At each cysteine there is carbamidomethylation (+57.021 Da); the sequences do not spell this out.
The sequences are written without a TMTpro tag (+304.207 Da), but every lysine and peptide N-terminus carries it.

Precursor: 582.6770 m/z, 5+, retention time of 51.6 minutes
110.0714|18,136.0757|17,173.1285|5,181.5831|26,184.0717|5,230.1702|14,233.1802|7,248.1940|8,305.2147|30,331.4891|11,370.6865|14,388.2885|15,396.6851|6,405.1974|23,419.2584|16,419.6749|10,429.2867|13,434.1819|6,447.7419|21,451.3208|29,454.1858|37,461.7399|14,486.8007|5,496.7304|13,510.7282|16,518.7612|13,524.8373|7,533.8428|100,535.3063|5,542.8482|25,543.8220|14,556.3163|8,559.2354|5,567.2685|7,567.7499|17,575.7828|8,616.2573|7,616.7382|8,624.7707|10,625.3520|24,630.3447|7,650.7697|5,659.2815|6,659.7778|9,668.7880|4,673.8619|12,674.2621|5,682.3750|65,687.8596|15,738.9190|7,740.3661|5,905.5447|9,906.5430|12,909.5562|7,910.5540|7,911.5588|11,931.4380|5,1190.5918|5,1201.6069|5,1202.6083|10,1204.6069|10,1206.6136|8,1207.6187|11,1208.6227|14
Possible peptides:
  NHS(ph)DS(ph)INNSINYNDIHRK, probability 0.99
PTMs: phosphorylation on S3 and phosphorylation on S5; Formula: C104[13C]14H189N33[15N]4O44P2; Theoretical neutral mass: 2908.3515 Da; Error: -1.0 ppm; Explained intensity: 43%; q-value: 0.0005; Species: Plasmodium falciparum; Precursor neutral mass: 2908.349 Da; Order taken from the database: S3-D4, S5-N7, N8-S9, I15-R17
Fragment matches: immonium H 110.0714, immonium Y 136.0757, intact tag 305.2147, b(4)-H3PO4^2+ 370.6865, b(1) 419.2584, b(4)^2+ 419.6749, y(4)^2+ 429.2867, y(1) 451.3208, b(5)-H3PO4^2+ 454.1858, y(5)^2+ 486.8007, b(6)-H3PO4^2+ 510.7282, y(6)-NH3^2+ 535.3063, y(6)^2+ 543.8220, b(2) 556.3163, b(7)-H3PO4^2+ 567.7499, b(7)^2+ 616.7382, b(8)-H3PO4^2+ 624.7707, y(7)^2+ 625.3520, y(8)-NH3^2+ 673.8619, y(8)^2+ 682.3750, y(9)^2+ 738.9190, b(4)-H3PO4 740.3661

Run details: Organism(s): Plasmodium falciparum 3D7. Sample details: strain: 3D7; material: schizonts; treatment: compound 2 for 2 h then washout for 15 min; extract: phosphopeptides (SMOAC TiO2 and Fe-NTA), high pH reversed-phase fraction; tmt mix: PKG-GFP control, pkg T695A and pkg T695E lines (rapamycin treated), 3 biological x 2 technical replicates; fraction: 4. The protease here was trypsin. Instrument: Orbitrap Eclipse, HCD.